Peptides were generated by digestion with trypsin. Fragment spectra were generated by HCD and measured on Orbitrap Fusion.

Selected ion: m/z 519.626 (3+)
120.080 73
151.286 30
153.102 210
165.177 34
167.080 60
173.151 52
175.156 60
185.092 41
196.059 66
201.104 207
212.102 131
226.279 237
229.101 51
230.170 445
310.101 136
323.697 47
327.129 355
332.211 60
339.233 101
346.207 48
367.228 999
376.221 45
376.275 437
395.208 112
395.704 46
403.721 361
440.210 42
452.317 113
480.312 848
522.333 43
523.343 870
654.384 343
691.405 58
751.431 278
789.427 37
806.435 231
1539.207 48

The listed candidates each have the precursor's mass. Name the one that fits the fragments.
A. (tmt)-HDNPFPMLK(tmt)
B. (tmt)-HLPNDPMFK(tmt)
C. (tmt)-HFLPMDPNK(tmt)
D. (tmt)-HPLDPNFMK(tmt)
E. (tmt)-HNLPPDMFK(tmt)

Result: B, (tmt)-HLPNDPMFK(tmt). Series b and y, matched ions: 2 for A, 11 for B, 2 for C, 3 for D and 6 for E.

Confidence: 99%
Marked peaks: 376.28 (y1); 523.34 (y2); 654.38 (y3); 751.43 (y4); 376.22 (y4++); 367.23 (b1); 480.31 (b2); 691.41 (b4); 346.21 (b4++); 806.44 (b5); 403.72 (b5++); 395.21 (b5-NH3++); 339.23 (a1); 452.32 (a2); 201.10 (PM-CO internal); 212.10 (PN internal); 229.10 (PM internal); 327.13 (PND internal); 440.21 (LPND internal); 120.08 (imm(F)); 230.17 (tag ion)